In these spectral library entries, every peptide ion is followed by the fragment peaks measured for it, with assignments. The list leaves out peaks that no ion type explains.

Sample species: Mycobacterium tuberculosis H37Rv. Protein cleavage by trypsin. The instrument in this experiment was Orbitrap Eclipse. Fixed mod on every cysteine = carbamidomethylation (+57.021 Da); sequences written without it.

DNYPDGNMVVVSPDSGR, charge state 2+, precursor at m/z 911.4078
136.075 25 imm. Y
158.092 4 y1-NH3
175.119 11 y1
185.093 5 internal-SP
202.082 9 a2
212.066 12 b2-H2O
213.050 10 b2-NH3
213.087 14 internal-PD
230.077 47 b2
270.109 12 internal-PDG
287.099 4 internal-DGN
302.150 4 y3-NH3
319.173 78 y3
384.152 28 internal-PDGN
434.199 4 y4
514.226 13 y5-NH3
515.193 20 internal-PDGNM
531.254 45 y5
601.259 7 y6-NH3
614.261 12 internal-PDGNMV
618.285 84 y6
700.323 4 y7-NH3
717.354 63 y7
759.257 5 b7-NH3
816.422 100 y8
890.305 5 b8-NH3
907.319 4 b8
915.488 56 y9
1046.530 30 y10
1160.573 7 y11
1217.595 28 y12
1332.625 15 y13
1412.645 4 y14-NH3
1429.671 34 y14
Probability correct: 0.99

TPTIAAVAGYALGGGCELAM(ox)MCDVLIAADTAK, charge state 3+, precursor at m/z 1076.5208
129.102 6 y1-H2O
136.076 8 imm. Y
147.113 7 y1
199.107 8 b2
218.150 8 y2
282.146 7 b3-H2O
290.079 13 internal-CE
300.156 7 b3
319.197 20 y3
375.133 8 internal-CDV
383.229 8 internal-PTIA
385.243 6 a4
407.105 9 internal-MCD
413.235 9 b4
434.225 31 y4
454.265 9 internal-PTIAA
466.264 8 b5-H2O
484.276 20 b5
505.262 45 y5
537.303 16 b6-H2O
553.337 8 internal-PTIAAV
555.316 28 b6
576.299 100 y6
626.387 7 a7
636.372 14 b7-H2O
654.383 35 b7
689.384 51 y7
707.408 8 b8-H2O
725.421 21 b8
764.429 10 b9-H2O
782.441 15 b9
802.468 47 y8
901.529 22 y9
927.497 9 b10-H2O
945.505 27 b10
998.534 11 b11-H2O
1016.551 53 b11
1129.621 20 b12
1176.591 43 y11
1307.635 33 y12
1454.665 13 y13
1455.664 17 y13 iso1
1461.702 12 y14-CH4SO
1525.718 10 y14
Probability correct: 0.98

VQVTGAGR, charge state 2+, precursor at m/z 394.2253
158.092 22 y1-NH3
175.119 78 y1
211.108 23 b2-NH3
228.134 35 b2
303.177 14 y3
335.687 14 y7-H2O^2+
343.174 8 y4-NH3
360.199 30 y4
461.249 50 y5
560.321 100 y6
671.354 15 y7-NH3
Probability correct: 0.99

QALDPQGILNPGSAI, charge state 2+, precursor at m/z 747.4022
172.108 23 a2
203.139 16 y2
410.207 24 b4-H2O
426.233 25 y5-H2O
428.216 16 b4
444.246 100 y5
507.263 17 b5-H2O
653.328 20 b6
693.327 25 b7-NH3
710.352 22 b7
823.434 37 b8
1033.533 16 b10-NH3
1050.558 22 b10
Probability correct: 0.99